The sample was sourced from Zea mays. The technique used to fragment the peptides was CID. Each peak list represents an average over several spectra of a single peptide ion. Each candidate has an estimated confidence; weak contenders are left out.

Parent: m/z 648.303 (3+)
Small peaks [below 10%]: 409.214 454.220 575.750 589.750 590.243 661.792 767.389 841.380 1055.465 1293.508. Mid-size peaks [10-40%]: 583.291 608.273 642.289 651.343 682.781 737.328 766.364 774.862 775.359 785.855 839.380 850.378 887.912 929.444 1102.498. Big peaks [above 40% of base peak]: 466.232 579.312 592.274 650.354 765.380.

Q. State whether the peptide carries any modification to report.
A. No modification to report.

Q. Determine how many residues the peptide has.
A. 17 residues in total.

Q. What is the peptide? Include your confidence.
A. {"DKEPHFSSSYDALGAYR": "very strong"}

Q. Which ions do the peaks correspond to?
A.
| m/z | ion |
|---|---|
| 409.214 | y3+ |
| 466.232 | y4+ |
| 579.312 | y5+ |
| 589.750 | b10++ |
| 590.243 | b5-NH3+ |
| 642.289 | parent-H2O+++ |
| 650.354 | y6+ |
| 682.781 | b12++ |
| 737.328 | y13++ |
| 765.380 | y7+ |
| 785.855 | y14++ |
| 841.380 | b7+ |
| 850.378 | y15++ |
| 1102.498 | y10+ |
| 1293.508 | b11+ |

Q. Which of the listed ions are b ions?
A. b7, b10, b11 and b12.

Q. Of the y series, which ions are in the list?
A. y3, y4, y5, y6, y7, y10, y13, y14 and y15.